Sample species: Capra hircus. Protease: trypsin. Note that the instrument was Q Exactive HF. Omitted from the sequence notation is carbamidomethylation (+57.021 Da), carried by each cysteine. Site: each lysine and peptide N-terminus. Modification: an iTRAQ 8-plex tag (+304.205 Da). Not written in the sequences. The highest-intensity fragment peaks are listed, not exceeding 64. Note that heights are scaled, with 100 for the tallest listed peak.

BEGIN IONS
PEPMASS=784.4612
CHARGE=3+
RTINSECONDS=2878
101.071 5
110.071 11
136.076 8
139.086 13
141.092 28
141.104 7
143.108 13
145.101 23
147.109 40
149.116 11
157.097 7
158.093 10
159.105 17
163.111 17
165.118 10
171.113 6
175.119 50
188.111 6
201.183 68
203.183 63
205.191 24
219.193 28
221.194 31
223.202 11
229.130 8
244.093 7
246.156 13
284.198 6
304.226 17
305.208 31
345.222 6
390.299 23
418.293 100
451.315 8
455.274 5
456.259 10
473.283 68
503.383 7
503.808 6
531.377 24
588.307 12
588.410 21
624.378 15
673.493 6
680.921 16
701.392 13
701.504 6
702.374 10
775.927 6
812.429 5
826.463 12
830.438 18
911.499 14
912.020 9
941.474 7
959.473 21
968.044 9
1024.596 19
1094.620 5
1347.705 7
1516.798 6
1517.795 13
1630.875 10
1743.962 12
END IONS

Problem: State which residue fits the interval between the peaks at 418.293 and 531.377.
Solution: The peaks are 113.084 apart, matching leucine or isoleucine (L/I) with residue mass 113.084.

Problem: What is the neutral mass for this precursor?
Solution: Neutral mass: 2350.362 Da; formula: (m/z − 1.00728) × 3.

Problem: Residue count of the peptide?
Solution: The peptide is 16 residues long.

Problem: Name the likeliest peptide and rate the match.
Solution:
1. LIGLTGTKEEIDQVAR, probability 99%

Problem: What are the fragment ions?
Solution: immonium Q 101.071, y1-NH3 158.093, y1 175.119, y2-NH3 229.130, y2 246.156, IGL internal 284.198, y3 345.222, a1 390.299, b1 418.293, y4-H2O 455.274, y4-NH3 456.259, y4 473.283, a2 503.383, b2 531.377, y5 588.307, b3 588.410, y6 701.392, y7-H2O 812.429, y7 830.438, y8-H2O 941.474, y8 959.473

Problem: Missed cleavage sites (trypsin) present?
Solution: Total missed: 1 (after K8).

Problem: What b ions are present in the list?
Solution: b1, b2 and b3.

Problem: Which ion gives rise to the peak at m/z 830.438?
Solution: You are looking at y7 at m/z 830.438, which corresponds to the last 7 residues (EIDQVAR), charge 1+.

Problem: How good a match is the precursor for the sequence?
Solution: The m/z should be 784.4633 in theory, so the error is -2.7 ppm.